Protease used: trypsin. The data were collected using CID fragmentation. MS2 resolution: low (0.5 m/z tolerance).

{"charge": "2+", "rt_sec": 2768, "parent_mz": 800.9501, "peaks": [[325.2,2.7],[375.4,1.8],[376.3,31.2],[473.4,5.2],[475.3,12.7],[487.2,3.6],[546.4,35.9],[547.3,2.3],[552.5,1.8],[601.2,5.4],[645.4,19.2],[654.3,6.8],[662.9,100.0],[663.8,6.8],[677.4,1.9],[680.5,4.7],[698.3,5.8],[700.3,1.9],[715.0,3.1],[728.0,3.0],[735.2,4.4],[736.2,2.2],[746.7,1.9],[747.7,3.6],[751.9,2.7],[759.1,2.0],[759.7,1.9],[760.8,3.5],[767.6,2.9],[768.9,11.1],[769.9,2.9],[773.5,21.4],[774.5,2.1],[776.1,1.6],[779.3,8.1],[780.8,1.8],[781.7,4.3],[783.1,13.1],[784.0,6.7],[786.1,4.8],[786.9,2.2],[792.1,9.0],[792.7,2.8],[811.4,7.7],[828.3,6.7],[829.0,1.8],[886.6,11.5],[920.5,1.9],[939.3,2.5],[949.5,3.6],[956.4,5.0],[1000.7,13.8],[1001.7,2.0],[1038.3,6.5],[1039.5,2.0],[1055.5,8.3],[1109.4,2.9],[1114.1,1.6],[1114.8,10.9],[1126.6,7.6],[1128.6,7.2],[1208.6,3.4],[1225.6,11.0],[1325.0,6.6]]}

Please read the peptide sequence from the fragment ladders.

The uncharged mass of the precursor at m/z 800.9501 (2+) is 1599.886 Da.

y ions read from the C-terminal end; the starting point is water plus a proton (19.018):
y1 376.3: +357.3 = K(+229.16)
y2 475.3: +99.0 = V
y3 546.4: +71.1 = A
y4 645.4: +99.0 = V
y5 773.5: +128.1 = Q
y6 886.6: +113.1 = L/I
y7 1000.7: +114.1 = N
y8 1114.8: +114.1 = N
MH+ minus the last y ion: 486.1 = possibly E + K(+229.16) (order not shown)

b-ion ladder, read starting at the N-terminus, from a single proton (1.007):
b? 487.2: +486.2 = possibly E + K(+229.16) (order not shown)
b? 601.2: +114.0 = N
b? 828.3: +227.1 = possibly A + R, or L/I + N, or Q + V (order not shown)
b? 956.4: +128.1 = Q
b? 1055.5: +99.1 = V
b? 1126.6: +71.1 = A
b? 1225.6: +99.0 = V
From the end of the b ladder to the whole peptide (MH+, less water): 357.3 = K(+229.16)

Sequence with mass gaps: (486.2 Da)NNLQVAVK(tmt). L = Leu or Ile.

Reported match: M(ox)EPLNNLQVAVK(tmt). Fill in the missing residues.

486.2 Da is M(ox)EPL, whose residues add up to 486.215.
Total: 1599.886 Da calculated, 1599.886 Da from the precursor.

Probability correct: 99%
Ions assigned:
- 376.3: y1
- 475.3: y2
- 487.2: b4
- 546.4: y3
- 547.3: y3 M+1
- 601.2: b5
- 645.4: y4
- 662.9: y10^2
- 698.3: b6-NH3
- 773.5: y5
- 774.5: y5 M+1
- 792.1: prec-H2O^2
- 811.4: b7-NH3
- 828.3: b7
- 886.6: y6
- 956.4: b8
- 1000.7: y7
- 1001.7: y7 M+1
- 1055.5: b9
- 1114.8: y8
- 1126.6: b10
- 1208.6: b11-NH3
- 1225.6: b11